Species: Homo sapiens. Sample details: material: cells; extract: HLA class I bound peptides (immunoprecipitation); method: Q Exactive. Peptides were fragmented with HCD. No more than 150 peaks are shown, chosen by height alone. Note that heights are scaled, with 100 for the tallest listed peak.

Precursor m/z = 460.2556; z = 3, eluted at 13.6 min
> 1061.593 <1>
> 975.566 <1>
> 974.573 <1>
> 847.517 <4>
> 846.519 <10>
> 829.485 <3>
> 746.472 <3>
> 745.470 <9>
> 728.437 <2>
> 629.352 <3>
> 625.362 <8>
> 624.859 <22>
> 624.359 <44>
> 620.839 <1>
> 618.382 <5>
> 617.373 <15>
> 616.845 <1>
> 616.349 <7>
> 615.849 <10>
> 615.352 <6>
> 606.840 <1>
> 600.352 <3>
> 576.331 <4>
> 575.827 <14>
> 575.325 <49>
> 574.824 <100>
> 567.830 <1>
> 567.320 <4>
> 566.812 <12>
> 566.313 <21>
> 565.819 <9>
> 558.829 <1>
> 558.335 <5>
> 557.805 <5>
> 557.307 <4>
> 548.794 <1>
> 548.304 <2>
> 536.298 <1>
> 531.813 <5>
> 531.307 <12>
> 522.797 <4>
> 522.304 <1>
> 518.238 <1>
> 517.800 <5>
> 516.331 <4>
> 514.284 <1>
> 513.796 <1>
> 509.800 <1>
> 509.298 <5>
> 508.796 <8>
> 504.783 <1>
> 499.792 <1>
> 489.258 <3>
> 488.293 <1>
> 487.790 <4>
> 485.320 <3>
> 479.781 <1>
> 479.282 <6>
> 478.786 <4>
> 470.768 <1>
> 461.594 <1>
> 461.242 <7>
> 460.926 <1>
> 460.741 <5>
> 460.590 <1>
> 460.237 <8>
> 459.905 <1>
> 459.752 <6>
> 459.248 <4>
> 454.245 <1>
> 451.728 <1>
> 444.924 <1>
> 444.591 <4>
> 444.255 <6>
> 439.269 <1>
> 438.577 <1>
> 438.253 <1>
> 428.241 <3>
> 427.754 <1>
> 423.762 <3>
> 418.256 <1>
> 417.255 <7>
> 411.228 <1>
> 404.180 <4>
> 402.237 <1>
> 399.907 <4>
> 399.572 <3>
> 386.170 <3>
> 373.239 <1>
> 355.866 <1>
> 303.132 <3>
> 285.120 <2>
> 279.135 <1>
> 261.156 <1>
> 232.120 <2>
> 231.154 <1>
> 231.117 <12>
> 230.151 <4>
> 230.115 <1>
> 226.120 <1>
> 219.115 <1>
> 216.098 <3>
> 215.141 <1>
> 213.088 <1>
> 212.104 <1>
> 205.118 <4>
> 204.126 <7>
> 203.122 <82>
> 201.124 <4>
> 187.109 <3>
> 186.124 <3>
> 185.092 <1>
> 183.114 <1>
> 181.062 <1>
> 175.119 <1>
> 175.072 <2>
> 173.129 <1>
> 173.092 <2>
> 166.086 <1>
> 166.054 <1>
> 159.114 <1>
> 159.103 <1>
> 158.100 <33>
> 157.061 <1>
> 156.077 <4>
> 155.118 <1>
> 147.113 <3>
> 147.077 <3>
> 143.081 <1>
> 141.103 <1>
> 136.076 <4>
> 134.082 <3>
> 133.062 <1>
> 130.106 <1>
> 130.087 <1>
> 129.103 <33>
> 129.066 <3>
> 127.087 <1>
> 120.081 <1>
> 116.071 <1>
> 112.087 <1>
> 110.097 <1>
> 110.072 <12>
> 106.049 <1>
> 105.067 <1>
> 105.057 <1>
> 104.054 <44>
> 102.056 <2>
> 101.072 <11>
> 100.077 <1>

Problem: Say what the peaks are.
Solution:
y1 +N 133.062
y2 +K 261.156
y3 +R 417.255
y4 +V 516.331
y5 +T 617.373
y6 +K 745.470
y6(2+) 373.239
y7 +T 846.519
y7(2+) 423.762
y8 +Q 974.573
y8(2+) 487.790
y9(2+) +S 531.307
y10(2+) +S 574.824
y11(2+) +V 624.359
b2 +MV 231.117
y5-NH3 600.352
y6-NH3 728.437
y7-NH3 829.485
y8-H2O(2+) 478.786
y8-NH3(2+) 479.282
y9-H2O(2+) 522.304
y9-NH3(2+) 522.797
y10-H2O(2+) 565.819
y10-NH3(2+) 566.313
y11-H2O(2+) 615.352
y11-NH3(2+) 615.849
a2 203.122
internal SS-CO 147.077
internal SS-H2O 157.061
internal VS-CO 159.114
internal TV-CO 173.129
internal SS 175.072
internal TV-H2O 183.114
internal VS 187.109
internal TV 201.124
internal QT-H2O 212.104
internal SQ 216.098
internal QT 230.115
internal TK 230.151
internal SSQ-H2O 285.120
internal SSQ 303.132
internal SSQT 404.180
internal KTVR 485.320
imm(Q) 101.072
imm(M) 104.054
imm(R-NH3) 112.087
imm(M)+i 105.057
a2+i 204.126
internal TK+i 231.154
b2+i 232.120
y3+i 418.256
y8-NH3(2+)+i 479.781
y8(2+)+i 488.293
y9(2+)+i 531.813
y10-NH3(2+)+i 566.812
y10(2+)+i 575.325
y10(2+)+2i 575.827
y10(2+)+3i 576.331
y11-NH3(2+)+i 616.349
y11-NH3(2+)+2i 616.845
y5+i 618.382
y11(2+)+i 624.859
y11(2+)+2i 625.362
y6+i 746.472
y7+i 847.517

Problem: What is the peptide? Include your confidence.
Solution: MVSSQTKTVRKN (99%)

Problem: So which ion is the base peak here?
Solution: What appears at m/z 574.824 is y10(2+), namely the last 10 residues (SSQTKTVRKN), charge 2+.

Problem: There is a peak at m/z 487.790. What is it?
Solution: m/z 487.790 is due to y8(2+), that is, the last 8 residues (QTKTVRKN), charge 2+.